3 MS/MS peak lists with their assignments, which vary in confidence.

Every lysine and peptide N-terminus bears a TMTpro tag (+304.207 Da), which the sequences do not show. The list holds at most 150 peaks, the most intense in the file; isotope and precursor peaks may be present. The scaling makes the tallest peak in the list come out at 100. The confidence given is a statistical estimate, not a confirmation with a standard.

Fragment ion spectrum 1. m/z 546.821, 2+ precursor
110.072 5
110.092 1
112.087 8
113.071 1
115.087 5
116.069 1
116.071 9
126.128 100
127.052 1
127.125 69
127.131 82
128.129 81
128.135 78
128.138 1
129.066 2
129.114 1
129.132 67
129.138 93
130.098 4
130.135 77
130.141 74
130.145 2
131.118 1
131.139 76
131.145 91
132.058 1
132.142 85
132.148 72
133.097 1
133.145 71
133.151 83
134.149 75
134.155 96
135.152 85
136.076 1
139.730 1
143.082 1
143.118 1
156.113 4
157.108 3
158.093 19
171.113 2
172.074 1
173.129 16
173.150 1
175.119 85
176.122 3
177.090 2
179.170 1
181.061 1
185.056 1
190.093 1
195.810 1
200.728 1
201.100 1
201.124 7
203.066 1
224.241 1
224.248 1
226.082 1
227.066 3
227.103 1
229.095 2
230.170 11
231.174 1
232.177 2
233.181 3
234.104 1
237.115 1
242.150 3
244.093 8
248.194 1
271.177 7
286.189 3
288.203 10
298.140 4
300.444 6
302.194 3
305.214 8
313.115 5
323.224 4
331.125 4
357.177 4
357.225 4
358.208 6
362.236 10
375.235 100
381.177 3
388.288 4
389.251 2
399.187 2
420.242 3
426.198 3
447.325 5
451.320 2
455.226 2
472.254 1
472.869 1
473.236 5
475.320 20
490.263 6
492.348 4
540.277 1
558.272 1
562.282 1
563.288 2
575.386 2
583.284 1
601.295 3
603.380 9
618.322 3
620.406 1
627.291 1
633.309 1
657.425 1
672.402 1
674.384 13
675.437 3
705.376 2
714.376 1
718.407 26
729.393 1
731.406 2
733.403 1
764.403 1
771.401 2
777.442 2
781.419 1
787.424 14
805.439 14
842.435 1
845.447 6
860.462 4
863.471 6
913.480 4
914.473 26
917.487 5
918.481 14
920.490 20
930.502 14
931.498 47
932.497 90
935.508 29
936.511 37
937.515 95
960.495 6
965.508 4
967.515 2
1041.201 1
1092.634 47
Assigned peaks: 175.119 y1, 288.203 y2, 375.235 y3, 490.263 y4, 618.322 y5, 731.406 y6, 362.236 b1, 475.320 b2, 603.380 b3, 718.407 b4, 805.439 b5, 157.108 y1-H2O, 158.093 y1-NH3, 271.177 y2-NH3, 357.225 y3-H2O, 358.208 y3-NH3, 472.254 y4-H2O, 473.236 y4-NH3, 601.295 y5-NH3, 714.376 y6-NH3, 787.424 b5-H2O, 447.325 a2, 575.386 a3, 777.442 a5, 1092.634 precursor, 313.115 internal QDS-H2O, 331.125 internal QDS, 357.177 internal LQD, 112.087 imm R-NH3, 129.114 imm R, 305.214 intact tag, 126.128 reporter, 127.125 reporter, 127.131 reporter, 128.129 reporter, 128.135 reporter, 128.138 reporter, 129.132 reporter, 129.138 reporter, 130.135 reporter, 130.141 reporter, 130.145 reporter, 131.139 reporter, 131.145 reporter, 132.142 reporter, 132.148 reporter, 133.145 reporter, 133.151 reporter, 134.149 reporter, 134.155 reporter, 135.152 reporter, 176.122 y1 iso1
Candidates:
* GLQDSIR	90%
Theoretical neutral mass: 1091.6260 Da; Neutral mass: 1091.627 Da; Order not fixed by the main ion series: none

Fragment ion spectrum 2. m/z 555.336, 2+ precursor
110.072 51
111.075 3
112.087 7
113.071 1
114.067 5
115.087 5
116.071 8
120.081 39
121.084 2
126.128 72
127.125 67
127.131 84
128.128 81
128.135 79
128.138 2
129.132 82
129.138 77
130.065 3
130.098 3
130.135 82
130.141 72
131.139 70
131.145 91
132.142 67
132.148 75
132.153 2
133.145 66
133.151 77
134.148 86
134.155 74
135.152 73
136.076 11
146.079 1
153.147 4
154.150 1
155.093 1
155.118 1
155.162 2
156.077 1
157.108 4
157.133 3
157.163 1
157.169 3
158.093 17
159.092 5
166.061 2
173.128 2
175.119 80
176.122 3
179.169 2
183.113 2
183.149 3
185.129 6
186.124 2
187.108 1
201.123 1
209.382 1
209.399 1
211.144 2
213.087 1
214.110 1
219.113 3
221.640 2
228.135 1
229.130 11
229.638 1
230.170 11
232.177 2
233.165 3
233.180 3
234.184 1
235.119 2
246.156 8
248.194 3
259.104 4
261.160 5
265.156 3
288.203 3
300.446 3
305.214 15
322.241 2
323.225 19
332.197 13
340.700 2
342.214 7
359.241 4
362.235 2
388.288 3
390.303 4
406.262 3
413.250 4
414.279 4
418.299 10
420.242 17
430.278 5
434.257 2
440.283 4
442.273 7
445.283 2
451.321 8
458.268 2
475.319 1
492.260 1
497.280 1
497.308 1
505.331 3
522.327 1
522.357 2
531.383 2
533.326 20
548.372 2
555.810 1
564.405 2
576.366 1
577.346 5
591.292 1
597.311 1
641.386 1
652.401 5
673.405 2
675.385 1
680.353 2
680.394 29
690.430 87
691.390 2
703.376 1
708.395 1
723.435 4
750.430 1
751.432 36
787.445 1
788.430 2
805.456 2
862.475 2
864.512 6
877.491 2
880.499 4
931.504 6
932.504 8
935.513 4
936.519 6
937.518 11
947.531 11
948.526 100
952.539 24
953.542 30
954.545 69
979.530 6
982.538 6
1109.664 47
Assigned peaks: 175.119 y1, 246.156 y2, 359.241 y3, 430.278 y4, 577.346 y5, 690.430 y6, 420.242 b1, 533.326 b2, 680.394 b3, 751.432 b4, 864.512 b5, 157.108 y1-H2O, 158.093 y1-NH3, 229.130 y2-NH3, 342.214 y3-NH3, 413.250 y4-NH3, 673.405 y6-NH3, 505.331 a2, 652.401 a3, 723.435 a4, 1109.664 precursor, 332.197 internal LFA, 445.283 internal LFAL, 112.087 imm R-NH3, 120.081 imm F, 305.214 intact tag, 126.128 reporter, 127.125 reporter, 127.131 reporter, 128.128 reporter, 128.135 reporter, 128.138 reporter, 129.132 reporter, 129.138 reporter, 130.135 reporter, 130.141 reporter, 131.139 reporter, 131.145 reporter, 132.142 reporter, 132.148 reporter, 132.153 reporter, 133.145 reporter, 133.151 reporter, 134.148 reporter, 134.155 reporter, 135.152 reporter, 121.084 imm F iso1, 176.122 y1 iso1
Candidates:
* DLFALAR	85%
Theoretical neutral mass: 1108.6565 Da; Neutral mass: 1108.657 Da; Order not fixed by the main ion series: none

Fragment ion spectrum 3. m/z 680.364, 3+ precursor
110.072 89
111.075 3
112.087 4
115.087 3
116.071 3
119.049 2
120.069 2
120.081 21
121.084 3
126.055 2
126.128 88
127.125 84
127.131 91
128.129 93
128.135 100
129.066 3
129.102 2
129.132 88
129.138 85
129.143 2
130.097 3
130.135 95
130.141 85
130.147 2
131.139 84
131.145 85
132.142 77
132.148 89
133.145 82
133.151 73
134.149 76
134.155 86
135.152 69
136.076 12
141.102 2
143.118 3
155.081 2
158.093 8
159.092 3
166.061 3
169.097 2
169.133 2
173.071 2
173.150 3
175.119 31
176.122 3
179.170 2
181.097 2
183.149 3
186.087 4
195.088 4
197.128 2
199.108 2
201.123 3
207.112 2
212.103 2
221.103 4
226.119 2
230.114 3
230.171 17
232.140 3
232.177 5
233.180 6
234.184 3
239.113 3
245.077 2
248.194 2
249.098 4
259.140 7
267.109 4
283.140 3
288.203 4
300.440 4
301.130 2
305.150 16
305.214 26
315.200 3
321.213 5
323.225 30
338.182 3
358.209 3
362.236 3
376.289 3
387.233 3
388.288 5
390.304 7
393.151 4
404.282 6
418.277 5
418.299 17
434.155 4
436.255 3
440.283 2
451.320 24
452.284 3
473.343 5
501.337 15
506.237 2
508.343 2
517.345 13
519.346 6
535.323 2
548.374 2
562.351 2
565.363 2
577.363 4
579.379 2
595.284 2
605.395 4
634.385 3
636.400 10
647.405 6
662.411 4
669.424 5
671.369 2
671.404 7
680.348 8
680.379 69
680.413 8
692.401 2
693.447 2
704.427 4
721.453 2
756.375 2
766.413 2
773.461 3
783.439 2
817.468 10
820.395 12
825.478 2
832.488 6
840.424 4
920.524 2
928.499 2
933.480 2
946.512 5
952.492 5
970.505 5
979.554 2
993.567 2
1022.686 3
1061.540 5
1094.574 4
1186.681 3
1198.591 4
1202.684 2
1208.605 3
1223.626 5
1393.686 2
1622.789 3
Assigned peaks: none made
Candidates: unassigned
Neutral mass: 2038.070 Da

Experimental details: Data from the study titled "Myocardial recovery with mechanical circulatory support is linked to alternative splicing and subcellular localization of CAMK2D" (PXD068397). The sample was prepared from Homo sapiens. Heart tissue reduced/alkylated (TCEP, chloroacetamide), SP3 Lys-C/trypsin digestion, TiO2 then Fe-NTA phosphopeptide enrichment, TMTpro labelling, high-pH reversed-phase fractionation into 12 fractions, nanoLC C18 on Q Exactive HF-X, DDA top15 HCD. Digest: trypsin. Source instrument: Q Exactive HF-X. Fragment peaks have been charge-reduced to 1+ wherever their charge could be determined.